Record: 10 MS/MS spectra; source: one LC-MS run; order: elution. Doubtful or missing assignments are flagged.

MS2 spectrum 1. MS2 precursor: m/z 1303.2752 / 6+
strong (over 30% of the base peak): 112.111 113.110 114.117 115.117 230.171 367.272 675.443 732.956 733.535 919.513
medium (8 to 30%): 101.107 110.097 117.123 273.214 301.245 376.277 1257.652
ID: none found

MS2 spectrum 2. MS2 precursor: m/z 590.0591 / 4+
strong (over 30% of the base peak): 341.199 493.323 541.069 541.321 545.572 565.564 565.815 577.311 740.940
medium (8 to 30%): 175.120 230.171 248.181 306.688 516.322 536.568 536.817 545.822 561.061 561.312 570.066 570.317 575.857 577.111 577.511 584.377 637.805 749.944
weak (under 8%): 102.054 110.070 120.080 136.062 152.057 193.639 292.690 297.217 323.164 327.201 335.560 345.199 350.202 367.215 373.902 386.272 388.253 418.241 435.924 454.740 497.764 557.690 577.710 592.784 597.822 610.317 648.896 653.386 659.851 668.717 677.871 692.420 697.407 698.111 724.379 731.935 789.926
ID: [+229.1629]-RPES[+79.9663]PSEIS[+79.9663]PIK[+229.1629]GSVR
ID confidence: very strong
Taxon: Homo sapiens
Order not shown by the fragments: P2-E3, P5-S9, P10-I11, G13-V15
Ion assignments:
- E immonium, 102.054
- y1, 175.120
- b1++, 193.639
- tag ion, 230.171
- b3++, 306.688
- b4-H3PO4++, 341.199
- b1, 386.272
- y5++, 388.253
- y4, 418.241
- y7++, 493.323
- b7-H3PO4++, 497.764
- precursor-H3PO4++++, 565.564
- precursor-H3PO4++++ isotope, 565.815
- a3, 584.377
- b9-H3PO4++, 637.805
- y10-H3PO4++, 648.896
- y12-H3PO4++, 740.940
- y12++, 789.926

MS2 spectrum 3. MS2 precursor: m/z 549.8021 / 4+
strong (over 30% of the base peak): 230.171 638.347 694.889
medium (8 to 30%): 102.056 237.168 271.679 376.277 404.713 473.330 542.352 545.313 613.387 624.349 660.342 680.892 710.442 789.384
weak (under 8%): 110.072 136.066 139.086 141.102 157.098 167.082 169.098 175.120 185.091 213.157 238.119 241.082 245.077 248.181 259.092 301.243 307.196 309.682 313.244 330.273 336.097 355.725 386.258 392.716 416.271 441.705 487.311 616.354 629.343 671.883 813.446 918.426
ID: [+229.1629]-VSEDEEK[+229.1629]LPAS[+79.9663]PK[+229.1629]
ID confidence: very strong
Taxon: Homo sapiens
Order not shown by the fragments: V1-S2, P9-S11
Ion assignments:
- E immonium, 102.056
- internal-PA-CO, 141.102
- internal-PA, 169.098
- tag ion, 230.171
- y2++, 237.168
- internal-EE-H2O, 241.082
- internal-ED, 245.077
- internal-EE, 259.092
- y3-H3PO4++, 271.679
- a1, 301.243
- y4-H3PO4++, 307.196
- internal-PAS[+79.9663], 336.097
- y5-H3PO4++, 355.725
- y1, 376.277
- y5++, 404.713
- b2, 416.271
- y2, 473.330
- internal-EK[+229.1629], 487.311
- y3-H3PO4, 542.352
- b3, 545.313
- y4-H3PO4, 613.387
- internal-EEK[+229.1629], 616.354
- b7-H2O++, 629.343
- b7++, 638.347
- b4, 660.342
- b8++, 694.889
- y5-H3PO4, 710.442
- b5, 789.384
- b11-H3PO4++, 813.446
- b6, 918.426

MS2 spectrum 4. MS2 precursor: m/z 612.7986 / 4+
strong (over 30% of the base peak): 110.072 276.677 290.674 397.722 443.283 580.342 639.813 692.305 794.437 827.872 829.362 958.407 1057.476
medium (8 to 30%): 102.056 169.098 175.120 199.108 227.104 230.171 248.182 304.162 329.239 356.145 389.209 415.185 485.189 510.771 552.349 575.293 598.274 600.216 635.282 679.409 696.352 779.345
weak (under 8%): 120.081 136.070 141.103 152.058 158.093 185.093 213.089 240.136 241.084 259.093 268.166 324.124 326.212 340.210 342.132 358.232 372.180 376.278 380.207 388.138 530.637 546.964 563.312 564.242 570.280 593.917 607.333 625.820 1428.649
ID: [+229.1629]-VNHVDPEEEIVEHGAMEER
ID confidence: very strong
Taxon: Homo sapiens
Order not shown by the fragments: M16-E17
Ion assignments:
- E immonium, 102.056
- H immonium, 110.072
- y1-NH3, 158.093
- y1, 175.120
- internal-DP-CO, 185.093
- internal-PE-CO, 199.108
- internal-DP, 213.089
- internal-PE, 227.104
- tag ion, 230.171
- internal-EE-H2O, 241.084
- internal-EE, 259.093
- b3++, 290.674
- y2, 304.162
- b1, 329.239
- b4++, 340.210
- internal-DPE, 342.132
- internal-PEE, 356.145
- internal-EEI, 372.180
- internal-EEE, 388.138
- b5-NH3++, 389.209
- b5++, 397.722
- y7++, 415.185
- b2, 443.283
- internal-PEEE, 485.189
- b7++, 510.771
- a3, 552.349
- b3-NH3, 563.312
- y4, 564.242
- b8++, 575.293
- b3, 580.342
- internal-PEEEI, 598.274
- y5, 635.282
- b9++, 639.813
- b4, 679.409
- y6, 692.305
- b10++, 696.352
- y13++, 779.345
- b5, 794.437
- y14++, 827.872
- y7, 829.362
- y8, 958.407
- y9, 1057.476
- y12, 1428.649

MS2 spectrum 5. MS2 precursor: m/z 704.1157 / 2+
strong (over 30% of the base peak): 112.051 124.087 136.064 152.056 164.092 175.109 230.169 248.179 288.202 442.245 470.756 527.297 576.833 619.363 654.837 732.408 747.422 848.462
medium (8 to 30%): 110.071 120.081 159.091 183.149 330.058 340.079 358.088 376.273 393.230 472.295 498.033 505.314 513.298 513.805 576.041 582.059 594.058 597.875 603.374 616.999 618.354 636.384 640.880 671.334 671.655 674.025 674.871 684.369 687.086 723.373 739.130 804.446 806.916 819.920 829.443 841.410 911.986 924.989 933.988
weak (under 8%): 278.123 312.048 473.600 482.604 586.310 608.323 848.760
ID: no peptide assigned

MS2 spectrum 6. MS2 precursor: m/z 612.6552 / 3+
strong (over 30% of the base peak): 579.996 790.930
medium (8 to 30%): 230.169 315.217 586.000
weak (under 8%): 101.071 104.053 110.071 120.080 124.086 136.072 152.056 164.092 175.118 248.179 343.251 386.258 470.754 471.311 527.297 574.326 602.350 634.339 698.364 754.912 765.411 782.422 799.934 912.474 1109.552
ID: [+229.1629]-LQMYFQS[+79.9663]PK[+229.1629]R
ID confidence: strong
Taxon: Homo sapiens
Order not shown by the fragments: Q6-S7, P8-K9
Ion assignments:
- Q immonium, 101.071
- M immonium, 104.053
- F immonium, 120.080
- Y immonium, 136.072
- y1, 175.118
- tag ion, 230.169
- y3++, 315.217
- b1, 343.251
- b2, 471.311
- precursor-H3PO4+++, 579.996
- b3, 602.350
- y8-H3PO4++, 634.339
- y9-H3PO4++, 698.364
- b4, 765.411
- b5, 912.474
- b7-H3PO4, 1109.552

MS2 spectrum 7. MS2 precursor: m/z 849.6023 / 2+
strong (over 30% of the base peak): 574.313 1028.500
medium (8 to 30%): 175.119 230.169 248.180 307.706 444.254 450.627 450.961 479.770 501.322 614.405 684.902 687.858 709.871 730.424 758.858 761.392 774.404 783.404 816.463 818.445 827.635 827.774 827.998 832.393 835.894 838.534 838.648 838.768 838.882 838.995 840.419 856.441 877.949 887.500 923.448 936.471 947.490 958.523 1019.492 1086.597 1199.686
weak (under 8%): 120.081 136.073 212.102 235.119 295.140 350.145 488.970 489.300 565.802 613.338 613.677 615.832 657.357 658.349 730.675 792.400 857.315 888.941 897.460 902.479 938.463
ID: not identified

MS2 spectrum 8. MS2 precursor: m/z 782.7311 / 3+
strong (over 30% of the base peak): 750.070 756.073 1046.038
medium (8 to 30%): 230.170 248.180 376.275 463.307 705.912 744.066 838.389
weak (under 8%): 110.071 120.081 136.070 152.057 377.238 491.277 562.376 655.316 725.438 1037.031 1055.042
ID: [+229.1629]-FNS[+79.9663]YDISRDTLYVSK[+229.1629]
ID confidence: very strong
Taxon: Homo sapiens
Order not shown by the fragments: S3-D5, I6-L11
Ion assignments:
- F immonium, 120.081
- tag ion, 230.170
- y1, 376.275
- b1, 377.238
- y2, 463.307
- b2, 491.277
- y3, 562.376
- b9-H3PO4++, 655.316
- y10++, 705.912
- y4, 725.438
- precursor-H3PO4+++, 750.070
- b5-H3PO4, 838.389

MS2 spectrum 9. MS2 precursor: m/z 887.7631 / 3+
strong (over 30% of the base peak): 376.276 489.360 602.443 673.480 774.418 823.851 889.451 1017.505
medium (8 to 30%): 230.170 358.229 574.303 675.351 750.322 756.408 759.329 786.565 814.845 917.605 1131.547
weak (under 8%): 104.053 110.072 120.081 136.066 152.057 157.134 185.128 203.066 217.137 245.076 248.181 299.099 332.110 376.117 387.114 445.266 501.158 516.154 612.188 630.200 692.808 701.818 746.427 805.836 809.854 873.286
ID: [+229.1629]-QSETVDQNSDS[+79.9663]DEMLAILK[+229.1629]
ID confidence: moderate
Lower-ranked matches: [+229.1629]-QSETVDQNS[+79.9663]DSDEMLAILK[+229.1629] [very weak]
Taxon: Homo sapiens
Ion assignments, taking the likeliest candidate:
- M immonium, 104.053
- internal-LA-CO, 157.134
- internal-LA, 185.128
- internal-SD, 203.066
- tag ion, 230.170
- internal-DE, 245.076
- b1, 358.229
- internal-DEM, 376.117
- y1, 376.276
- y2, 489.360
- b3, 574.303
- y3, 602.443
- y4, 673.480
- b4, 675.351
- a5, 746.427
- b5-H2O, 756.408
- b5, 774.418
- y5, 786.565
- b6, 889.451
- y6, 917.605
- b7, 1017.505
- b8, 1131.547

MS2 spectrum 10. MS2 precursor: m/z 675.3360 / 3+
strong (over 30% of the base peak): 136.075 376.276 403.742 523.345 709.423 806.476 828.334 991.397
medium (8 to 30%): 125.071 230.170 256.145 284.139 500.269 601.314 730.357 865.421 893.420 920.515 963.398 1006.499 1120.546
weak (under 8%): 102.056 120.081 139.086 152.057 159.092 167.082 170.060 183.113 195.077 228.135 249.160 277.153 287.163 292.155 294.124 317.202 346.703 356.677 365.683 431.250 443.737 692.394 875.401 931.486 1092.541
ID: [+229.1629]-SNS[+79.9663]TEYLNPWFK[+229.1629]
ID confidence: strong
Lower-ranked matches: [+229.1629]-SNST[+79.9663]EYLNPWFK[+229.1629] [very weak]
Taxon: Homo sapiens
Order not shown by the fragments: N2-E5
Ion assignments, taking the likeliest candidate:
- E immonium, 102.056
- F immonium, 120.081
- Y immonium, 136.075
- W immonium, 159.092
- internal-LN, 228.135
- tag ion, 230.170
- internal-YL-CO, 249.160
- internal-PW-CO, 256.145
- internal-YL, 277.153
- internal-PW, 284.139
- b1, 317.202
- y3-NH3++, 346.703
- y1, 376.276
- y4++, 403.742
- b3-H3PO4, 500.269
- y2, 523.345
- b4-H3PO4, 601.314
- y3-NH3, 692.394
- y3, 709.423
- b5-H3PO4, 730.357
- y4, 806.476
- b5, 828.334
- b6-H3PO4, 893.420
- y5, 920.515
- a6, 963.398
- b6, 991.397
- b7-H3PO4, 1006.499
- b8-H3PO4, 1120.546

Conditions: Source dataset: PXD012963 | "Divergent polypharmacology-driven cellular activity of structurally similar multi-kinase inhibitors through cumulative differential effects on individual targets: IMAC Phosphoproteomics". Species of origin: Homo sapiens. Experimental condition: strain: NCI-H1155; material: cells; health: lung cancer cell line; dose: 1 µM; time: 3 h; extract: IMAC phosphopeptide enrichment; tmt channels: DMSO vehicle, foretinib, cabozantinib (duplicates each). The proteins had been digested by trypsin. The mass spectrometer was Q Exactive.